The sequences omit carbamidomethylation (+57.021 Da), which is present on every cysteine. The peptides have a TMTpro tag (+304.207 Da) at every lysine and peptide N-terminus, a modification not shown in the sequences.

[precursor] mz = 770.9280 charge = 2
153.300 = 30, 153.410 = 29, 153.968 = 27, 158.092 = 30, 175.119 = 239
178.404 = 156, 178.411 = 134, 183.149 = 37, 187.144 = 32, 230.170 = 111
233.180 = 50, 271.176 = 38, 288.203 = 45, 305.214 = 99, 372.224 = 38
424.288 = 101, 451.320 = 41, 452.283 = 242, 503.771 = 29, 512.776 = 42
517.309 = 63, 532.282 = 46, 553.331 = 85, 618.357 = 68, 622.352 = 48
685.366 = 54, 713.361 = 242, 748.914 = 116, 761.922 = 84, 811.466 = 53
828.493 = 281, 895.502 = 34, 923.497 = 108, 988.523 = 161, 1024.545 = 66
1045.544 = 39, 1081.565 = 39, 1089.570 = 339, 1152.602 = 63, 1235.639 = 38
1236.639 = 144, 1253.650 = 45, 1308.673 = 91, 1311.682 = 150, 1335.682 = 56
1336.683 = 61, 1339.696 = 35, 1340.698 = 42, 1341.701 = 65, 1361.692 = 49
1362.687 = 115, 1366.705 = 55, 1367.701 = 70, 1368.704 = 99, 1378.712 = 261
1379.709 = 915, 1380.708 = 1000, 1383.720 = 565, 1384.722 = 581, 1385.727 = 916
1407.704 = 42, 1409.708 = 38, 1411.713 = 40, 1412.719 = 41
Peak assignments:
y1: 175.119
y2: 288.203
y5: 517.309
y6: 618.357
y8: 828.493
y9: 988.523
y10: 1089.570
b1: 452.283
b2: 553.331
b3: 713.361
b5: 923.497
b6: 1024.545
b7: 1081.565
b8: 1152.602
b9: 1253.650
y1-NH3: 158.092
y2-NH3: 271.176
y3-NH3: 372.224
y8-NH3: 811.466
b9-H2O: 1235.639
a1: 424.288
a3: 685.366
a5: 895.502
prec-H2O^2+: 761.922
whole tag: 305.214
ID: FTCPLTGATLR - 99%
Mods: only the fixed ones
Intensity explained: 29%
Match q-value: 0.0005
Precursor neutral mass: 1539.841 Da
Termini: one end was not made by the enzyme

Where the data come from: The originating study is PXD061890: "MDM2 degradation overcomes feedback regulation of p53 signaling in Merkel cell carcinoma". Biological source: Homo sapiens. Digest: trypsin. Run on Orbitrap Fusion Lumos, fragmented with HCD.